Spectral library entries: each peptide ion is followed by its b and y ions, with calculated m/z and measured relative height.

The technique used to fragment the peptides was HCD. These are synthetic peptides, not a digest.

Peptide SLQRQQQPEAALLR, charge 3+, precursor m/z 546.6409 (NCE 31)
175.119 ... 0.077 [y(1)]; 201.123 ... 0.166 [b(2)]; 288.203 ... 0.024 [y(2)]; 307.174 ... 0.019 [b(5)++]
329.182 ... 0.017 [b(3)]; 371.204 ... 0.110 [b(6)++]; 385.232 ... 0.242 [y(7)++]; 401.287 ... 0.045 [y(3)]
435.233 ... 0.081 [b(7)++]; 472.324 ... 0.104 [y(4)]; 483.759 ... 0.010 [b(8)++]; 485.283 ... 0.053 [b(4)]
513.291 ... 0.034 [y(9)++]; 543.361 ... 0.328 [y(5)]; 613.342 ... 0.086 [b(5)]; 655.370 ... 0.117 [y(11)++]
672.404 ... 0.149 [y(6)]; 719.400 ... 0.430 [y(12)++]; 741.400 ... 0.222 [b(6)]; 769.457 ... 1.000 [y(7)]
775.942 ... 0.010 [y(13)++]; 869.459 ... 0.219 [b(7)]; 897.515 ... 0.045 [y(8)]

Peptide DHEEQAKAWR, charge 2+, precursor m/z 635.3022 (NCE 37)
175.119 ... 0.175 [y(1)]; 253.093 ... 1.000 [b(2)]; 361.198 ... 0.055 [y(2)]; 382.136 ... 0.260 [b(3)]
432.235 ... 0.142 [y(3)]; 511.178 ... 0.089 [b(4)]; 560.330 ... 0.094 [y(4)]; 577.789 ... 0.201 [y(9)++]
631.367 ... 0.158 [y(5)]; 710.274 ... 0.037 [b(6)]; 759.426 ... 0.258 [y(6)]; 888.469 ... 0.444 [y(7)]
1017.511 ... 0.626 [y(8)]

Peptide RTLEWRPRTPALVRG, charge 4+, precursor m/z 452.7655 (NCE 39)
232.140 ... 0.102 [y(2)]; 258.156 ... 0.237 [b(2)]; 306.695 ... 0.130 [y(6)++]; 331.209 ... 0.349 [y(3)]
365.877 ... 0.193 [b(8)+++]; 371.240 ... 0.524 [b(3)]; 421.735 ... 0.160 [b(6)++]; 436.926 ... 0.888 [y(11)+++]
444.293 ... 0.795 [y(4)]; 455.590 ... 0.097 [b(11)+++]; 483.796 ... 1.000 [y(9)++]; 500.283 ... 0.968 [b(4)]
515.330 ... 0.665 [y(5)]; 526.307 ... 0.105 [b(13)+++]; 551.318 ... 0.132 [y(14)+++]; 612.383 ... 0.692 [y(6)]
713.430 ... 0.142 [y(7)]

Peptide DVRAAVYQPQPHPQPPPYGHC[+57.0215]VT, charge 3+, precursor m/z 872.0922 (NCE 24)
379.165 ... 0.156 [y(3)]; 626.793 ... 0.228 [y(11)++]; 681.849 ... 0.512 [b(12)++]; 743.848 ... 0.242 [y(13)++]
794.405 ... 1.000 [b(14)++]; 903.468 ... 0.251 [b(8)]; 1021.516 ... 0.300 [b(18)++]; 1027.467 ... 0.566 [y(9)]
1050.026 ... 0.479 [b(19)++]; 1118.556 ... 0.283 [b(20)++]; 1128.580 ... 0.237 [b(10)]; 1252.578 ... 0.173 [y(11)]

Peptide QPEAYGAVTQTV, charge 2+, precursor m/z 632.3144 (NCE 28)
118.086 ... 0.363 [y(1)]; 219.134 ... 1.000 [y(2)]; 717.320 ... 0.450 [b(7)]; 816.389 ... 0.901 [b(8)]
917.436 ... 0.427 [b(9)]

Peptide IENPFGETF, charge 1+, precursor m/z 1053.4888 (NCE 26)
166.086 ... 0.002 [y(1)]; 243.134 ... 0.024 [b(2)]; 267.134 ... 0.018 [y(2)]; 357.177 ... 0.119 [b(3)]
396.177 ... 0.003 [y(3)]; 453.198 ... 0.011 [y(4)]; 454.230 ... 0.055 [b(4)]; 600.266 ... 0.026 [y(5)]
601.298 ... 0.107 [b(5)]; 658.320 ... 0.120 [b(6)]; 697.319 ... 1.000 [y(6)]; 787.362 ... 0.385 [b(7)]
811.362 ... 0.287 [y(7)]; 888.410 ... 0.181 [b(8)]; 940.405 ... 0.009 [y(8)]

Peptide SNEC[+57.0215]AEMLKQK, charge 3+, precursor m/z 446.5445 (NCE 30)
147.113 ... 0.993 [y(1)]; 202.082 ... 0.771 [b(2)]; 258.679 ... 0.038 [y(4)++]; 275.171 ... 0.485 [y(2)]
324.199 ... 0.246 [y(5)++]; 331.125 ... 0.316 [b(3)]; 388.720 ... 0.260 [y(6)++]; 403.266 ... 0.692 [y(3)]
424.239 ... 1.000 [y(7)++]; 504.254 ... 0.796 [y(8)++]; 516.350 ... 0.673 [y(4)]; 568.776 ... 0.324 [y(9)++]
625.797 ... 0.492 [y(10)++]; 647.391 ... 0.862 [y(5)]; 776.433 ... 0.589 [y(6)]; 847.471 ... 0.682 [y(7)]
1007.501 ... 0.109 [y(8)]

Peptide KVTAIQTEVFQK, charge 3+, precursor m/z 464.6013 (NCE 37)
147.113 ... 0.286 [y(1)]; 211.624 ... 0.012 [y(3)++]; 228.171 ... 0.117 [b(2)]; 261.158 ... 0.041 [y(4)++]
275.171 ... 0.363 [y(2)]; 321.203 ... 0.019 [b(6)++]; 329.218 ... 0.113 [b(3)]; 400.255 ... 1.000 [b(4)]
422.240 ... 0.778 [y(3)]; 513.340 ... 0.607 [b(5)]; 521.308 ... 0.440 [y(4)]; 532.293 ... 0.013 [y(9)++]
632.351 ... 0.103 [y(11)++]; 641.398 ... 0.085 [b(6)]; 650.351 ... 0.182 [y(5)]; 742.446 ... 0.021 [b(7)]
751.398 ... 0.319 [y(6)]; 871.488 ... 0.028 [b(8)]; 879.457 ... 0.026 [y(7)]

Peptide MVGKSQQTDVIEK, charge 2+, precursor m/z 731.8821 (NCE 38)
147.113 ... 0.867 [y(1)]; 231.116 ... 0.522 [b(2)]; 276.155 ... 1.000 [y(2)]; 288.138 ... 0.173 [b(3)]
389.239 ... 0.585 [y(3)]; 416.233 ... 0.234 [b(4)]; 488.232 ... 0.233 [b(9)++]; 488.308 ... 0.469 [y(4)]
503.265 ... 0.179 [b(5)]; 588.317 ... 0.184 [y(10)++]; 603.335 ... 0.225 [y(5)]; 616.828 ... 0.292 [y(11)++]
631.323 ... 0.199 [b(6)]; 704.383 ... 0.315 [y(6)]; 759.382 ... 0.265 [b(7)]; 832.441 ... 0.295 [y(7)]
975.456 ... 0.362 [b(9)]; 1047.532 ... 0.917 [y(9)]; 1074.525 ... 0.201 [b(10)]; 1232.648 ... 0.516 [y(11)]

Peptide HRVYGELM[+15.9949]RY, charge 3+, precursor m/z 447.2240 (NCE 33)
147.587 ... 0.185 [b(2)++]; 182.081 ... 1.000 [y(1)]; 278.653 ... 0.128 [b(4)++]; 294.167 ... 0.255 [b(2)]
307.164 ... 0.232 [b(5)++]; 338.182 ... 0.144 [y(2)]; 371.685 ... 0.414 [b(6)++]; 393.236 ... 0.085 [b(3)]
428.227 ... 0.101 [b(7)++]; 485.218 ... 0.157 [y(3)]; 556.299 ... 0.072 [b(4)]; 598.302 ... 0.174 [y(4)]
601.803 ... 0.070 [y(9)++]; 613.320 ... 0.218 [b(5)]; 742.363 ... 0.396 [b(6)]; 784.366 ... 0.073 [y(6)]
947.429 ... 0.042 [y(7)]